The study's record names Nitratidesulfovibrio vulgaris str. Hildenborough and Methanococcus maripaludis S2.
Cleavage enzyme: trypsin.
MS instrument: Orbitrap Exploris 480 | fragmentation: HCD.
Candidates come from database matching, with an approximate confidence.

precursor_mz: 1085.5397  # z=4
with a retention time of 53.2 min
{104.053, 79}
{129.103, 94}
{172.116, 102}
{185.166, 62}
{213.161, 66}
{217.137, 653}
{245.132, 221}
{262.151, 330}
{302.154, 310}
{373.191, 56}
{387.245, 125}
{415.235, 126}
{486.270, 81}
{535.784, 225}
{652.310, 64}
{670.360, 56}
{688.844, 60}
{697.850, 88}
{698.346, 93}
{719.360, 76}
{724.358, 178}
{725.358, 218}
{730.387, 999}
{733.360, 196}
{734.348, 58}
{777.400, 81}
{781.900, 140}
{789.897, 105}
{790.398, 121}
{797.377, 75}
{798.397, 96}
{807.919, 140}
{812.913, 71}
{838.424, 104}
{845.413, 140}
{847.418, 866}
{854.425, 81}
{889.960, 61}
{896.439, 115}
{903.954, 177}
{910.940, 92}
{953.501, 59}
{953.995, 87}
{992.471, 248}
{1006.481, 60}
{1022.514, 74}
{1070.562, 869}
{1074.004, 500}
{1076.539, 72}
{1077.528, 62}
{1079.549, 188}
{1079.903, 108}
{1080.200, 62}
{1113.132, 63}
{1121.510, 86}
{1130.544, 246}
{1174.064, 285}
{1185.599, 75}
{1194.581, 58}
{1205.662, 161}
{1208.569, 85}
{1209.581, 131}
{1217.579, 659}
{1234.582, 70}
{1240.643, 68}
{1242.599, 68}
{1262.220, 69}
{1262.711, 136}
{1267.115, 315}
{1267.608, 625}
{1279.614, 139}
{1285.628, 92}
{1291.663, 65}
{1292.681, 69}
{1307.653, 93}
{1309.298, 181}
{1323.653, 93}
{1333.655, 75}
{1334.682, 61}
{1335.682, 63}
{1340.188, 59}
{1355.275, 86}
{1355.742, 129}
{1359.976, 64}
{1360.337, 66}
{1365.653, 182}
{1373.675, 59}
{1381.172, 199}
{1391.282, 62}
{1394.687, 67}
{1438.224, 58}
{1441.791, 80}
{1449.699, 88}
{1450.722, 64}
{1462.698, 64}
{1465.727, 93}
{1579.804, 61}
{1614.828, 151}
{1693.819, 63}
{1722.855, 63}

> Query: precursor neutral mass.
It is 4338.130 Da, since (m/z − 1.00728) × 4 gives that value.

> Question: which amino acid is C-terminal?
Arginine, i.e. R.

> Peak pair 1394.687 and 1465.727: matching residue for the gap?
Spacing 71.040 -> alanine (A), residue mass 71.037.

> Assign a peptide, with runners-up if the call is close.
MIGLAESGHPGGSLSAIDIVSSLYYNIMNYDPKDPKQDSR
ID confidence: 0.99

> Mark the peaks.
104.053 Imm-M, 185.166 int(IV-CO), 213.161 int(IV), 217.137 a2, 245.132 b2, 262.151 y2, 302.154 b3, 387.245 a4, 415.235 b4, 486.270 b5, 535.784 y9^2+, 688.844 b15-H2O^2+, 697.850 b15^2+, 698.346 b15^2+ iso1, 724.358 b16-H2O^2+, 730.387 y6, 733.360 b16^2+, 789.897 b17^2+, 790.398 b17^2+ iso1, 797.377 y13^2+, 838.424 b18-H2O^2+, 845.413 y7, 847.418 b18^2+, 896.439 b9, 903.954 b19^2+, 910.940 y15^2+, 953.501 b20^2+, 953.995 b20^2+ iso1, 992.471 y16^2+, 1070.562 y9, 1074.004 y17^2+, 1130.544 y18^2+, 1174.064 y19^2+, 1185.599 y10, 1194.581 b13, 1208.569 y20-H2O^2+, 1217.579 y20^2+, 1267.115 y21^2+, 1267.608 y21^2+ iso1, 1307.653 b14, 1323.653 y22^2+, 1359.976 b38^3+, 1365.653 y38^3+, 1373.675 b27^2+, 1381.172 y23^2+, 1394.687 b15, 1462.698 y12, 1465.727 b16, 1693.819 b18

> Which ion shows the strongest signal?
The ion y6 gives the peak at m/z 730.387; it corresponds to the last 6 residues (PKQDSR), charge 1+.